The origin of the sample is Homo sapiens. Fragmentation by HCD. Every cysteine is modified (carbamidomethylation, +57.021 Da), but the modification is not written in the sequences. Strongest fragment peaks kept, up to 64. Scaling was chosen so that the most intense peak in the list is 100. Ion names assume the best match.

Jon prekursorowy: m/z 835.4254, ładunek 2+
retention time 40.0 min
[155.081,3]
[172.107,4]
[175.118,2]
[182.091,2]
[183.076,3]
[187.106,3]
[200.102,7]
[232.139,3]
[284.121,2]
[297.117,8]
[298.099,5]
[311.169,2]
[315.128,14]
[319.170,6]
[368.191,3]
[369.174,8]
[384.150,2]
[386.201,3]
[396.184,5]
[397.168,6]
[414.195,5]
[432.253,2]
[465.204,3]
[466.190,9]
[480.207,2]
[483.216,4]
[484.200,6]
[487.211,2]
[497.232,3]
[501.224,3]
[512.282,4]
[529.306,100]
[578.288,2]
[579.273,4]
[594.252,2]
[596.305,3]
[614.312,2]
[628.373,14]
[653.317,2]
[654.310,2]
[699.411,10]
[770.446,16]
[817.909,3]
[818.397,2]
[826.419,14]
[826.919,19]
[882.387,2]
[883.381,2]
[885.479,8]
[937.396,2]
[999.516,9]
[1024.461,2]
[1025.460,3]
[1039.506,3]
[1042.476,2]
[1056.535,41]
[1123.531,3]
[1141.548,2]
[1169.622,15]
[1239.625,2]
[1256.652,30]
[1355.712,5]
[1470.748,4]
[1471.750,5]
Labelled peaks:
mz,ion
175.118,y1
232.139,y2
319.170,y3
432.253,y4
529.306,y5
628.373,y6
699.411,y7
770.446,y8
885.479,y9
999.516,y10
1056.535,y11
1169.622,y12
1256.652,y13
1355.712,y14
1470.748,y15
200.102,b2
315.128,b3
414.195,b4
501.224,b5
614.312,b6
1042.476,b11
1141.548,b12
512.282,y5-17
1039.506,y11-17
1239.625,y13-17
182.091,b2-18
183.076,b2-17
297.117,b3-18
298.099,b3-17
396.184,b4-18
397.168,b4-17
483.216,b5-18
484.200,b5-17
596.305,b6-18
653.317,b7-18
654.310,b7-17
882.387,b9-18
883.381,b9-17
1024.461,b11-18
1123.531,b12-18
172.107,a2
386.201,a4
826.419,precursor-18(2+)
187.106,internal-VS
826.919,precursor-18(2+) 13C
1471.750,y15 13C
Putative IDs:
1. QADVSLGNDAAVPLSGR (prob. 99%)
Elemental formula: C69H116N22O26
Precursor error: -4.1 ppm
Explained intensity: 88%
Bond coverage: 15 of 16
Species: Homo sapiens
Observed mass: 1668.836 Da
Residues the ladder does not order: Q1-A2